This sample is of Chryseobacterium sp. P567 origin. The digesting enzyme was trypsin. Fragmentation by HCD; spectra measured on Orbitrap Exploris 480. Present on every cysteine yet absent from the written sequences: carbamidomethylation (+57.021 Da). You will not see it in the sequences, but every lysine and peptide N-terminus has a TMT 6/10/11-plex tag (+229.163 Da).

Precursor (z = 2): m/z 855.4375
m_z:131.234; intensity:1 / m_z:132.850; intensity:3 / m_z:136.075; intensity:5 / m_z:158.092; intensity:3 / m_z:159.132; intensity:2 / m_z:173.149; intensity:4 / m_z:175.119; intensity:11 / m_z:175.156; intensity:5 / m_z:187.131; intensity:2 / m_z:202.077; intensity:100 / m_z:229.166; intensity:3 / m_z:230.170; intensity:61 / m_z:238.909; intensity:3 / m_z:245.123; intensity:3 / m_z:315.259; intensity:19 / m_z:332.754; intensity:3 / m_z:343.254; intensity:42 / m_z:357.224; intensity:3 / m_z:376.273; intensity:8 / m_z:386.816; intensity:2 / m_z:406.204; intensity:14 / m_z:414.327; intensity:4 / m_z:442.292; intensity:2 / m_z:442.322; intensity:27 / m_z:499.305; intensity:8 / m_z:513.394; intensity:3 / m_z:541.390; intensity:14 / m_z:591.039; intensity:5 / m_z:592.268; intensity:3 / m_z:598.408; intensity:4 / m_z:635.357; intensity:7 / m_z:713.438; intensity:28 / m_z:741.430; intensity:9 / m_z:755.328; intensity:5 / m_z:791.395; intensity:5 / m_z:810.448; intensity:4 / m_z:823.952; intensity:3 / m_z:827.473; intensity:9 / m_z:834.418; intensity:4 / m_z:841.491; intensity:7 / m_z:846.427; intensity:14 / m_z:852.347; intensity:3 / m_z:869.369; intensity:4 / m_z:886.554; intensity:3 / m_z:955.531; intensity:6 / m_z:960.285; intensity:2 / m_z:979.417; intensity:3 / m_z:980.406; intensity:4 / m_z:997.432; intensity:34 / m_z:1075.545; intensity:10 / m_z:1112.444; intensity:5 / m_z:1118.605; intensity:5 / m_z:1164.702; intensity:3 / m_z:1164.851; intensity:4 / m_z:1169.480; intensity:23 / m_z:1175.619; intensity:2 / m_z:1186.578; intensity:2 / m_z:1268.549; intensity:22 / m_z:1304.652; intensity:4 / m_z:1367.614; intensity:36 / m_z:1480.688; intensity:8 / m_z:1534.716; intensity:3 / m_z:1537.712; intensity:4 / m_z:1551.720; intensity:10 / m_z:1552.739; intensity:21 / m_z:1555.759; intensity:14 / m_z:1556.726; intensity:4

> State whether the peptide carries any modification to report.
No reportable modification.

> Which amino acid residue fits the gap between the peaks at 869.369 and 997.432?
Delta = 128.063; match: glutamine (Q) (residue mass 128.059).

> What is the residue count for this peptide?
A total of 14 residues.

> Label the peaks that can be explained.
- y1, 175.119
- y4, 406.204
- y6, 592.268
- y7, 755.328
- y8, 869.369
- y9, 997.432
- y11, 1169.480
- y12, 1268.549
- y13, 1367.614
- b1, 343.254
- b2, 442.322
- b3, 541.390
- b4, 598.408
- b5, 713.438
- b6, 841.491
- b7, 955.531
- b8, 1118.605
- b9, 1175.619
- b10, 1304.652
- y1-NH3, 158.092
- y2-NH3, 245.123
- y8-NH3, 852.347
- y9-H2O, 979.417
- y9-NH3, 980.406
- a1, 315.259
- a2, 414.327
- a3, 513.394
- p-H2O²⁺, 846.427
- imm. Y, 136.075
- whole tag, 230.170

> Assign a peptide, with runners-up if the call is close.
IVVGDQNYGEGSSR
Chance of being right: 99%

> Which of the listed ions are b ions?
b1, b2, b3, b4, b5, b6, b7, b8, b9 and b10.

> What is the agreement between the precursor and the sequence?
m/z (calc) = 855.4364; error = +1.2 ppm.

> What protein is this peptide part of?
Aconitate hydratase A (AOB46_09485, A0A0N0ZYA3, Chryseobacterium indologenes), residues 633 to 646 (not unique: other genes encoding it, 4).